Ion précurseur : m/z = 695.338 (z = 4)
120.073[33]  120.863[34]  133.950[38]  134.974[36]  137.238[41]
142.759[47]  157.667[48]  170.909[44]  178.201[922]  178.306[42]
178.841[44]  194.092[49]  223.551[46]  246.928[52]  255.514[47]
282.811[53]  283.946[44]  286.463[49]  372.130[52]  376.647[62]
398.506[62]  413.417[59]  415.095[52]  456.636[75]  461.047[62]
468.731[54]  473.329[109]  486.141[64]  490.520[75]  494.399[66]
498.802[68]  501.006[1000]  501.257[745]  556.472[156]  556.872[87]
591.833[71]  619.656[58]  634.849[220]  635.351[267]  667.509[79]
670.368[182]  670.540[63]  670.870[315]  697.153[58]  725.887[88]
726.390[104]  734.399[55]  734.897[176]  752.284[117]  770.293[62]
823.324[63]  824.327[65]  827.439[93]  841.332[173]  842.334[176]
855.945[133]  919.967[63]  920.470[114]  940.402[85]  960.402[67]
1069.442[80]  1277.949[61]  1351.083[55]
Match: HEEGSETAVEGGQQASGEHQTRPK[TMT6plex] (0.90)
Chemical formula: C110[13C]4H181N36[15N]O44 | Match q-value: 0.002 | Protein: Rho GTPase-activating protein 6 (Arhgap6, O54834) | Protein positions: 914-937 | Observed mass: 2777.323 Da
Annotation: 376.647: b7-H2O++, 473.329: y2, 634.849: y9++, 635.351: y9++ M+1, 670.368: y10++, 725.887: y11-NH3++, 726.390: y11-NH3++ M+1, 734.399: y11++, 752.284: b7-H2O, 770.293: b7, 823.324: b8-H2O, 824.327: b8-H2O M+1, 841.332: b8, 842.334: b8 M+1, 919.967: y15++, 920.470: y15++ M+1, 940.402: b9, 1069.442: b10

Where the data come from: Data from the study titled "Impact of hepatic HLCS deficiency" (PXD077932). Species: Mus musculus. The protein sample was treated with trypsin for digestion. The instrument in this experiment was Orbitrap Fusion Lumos; ions were fragmented by HCD.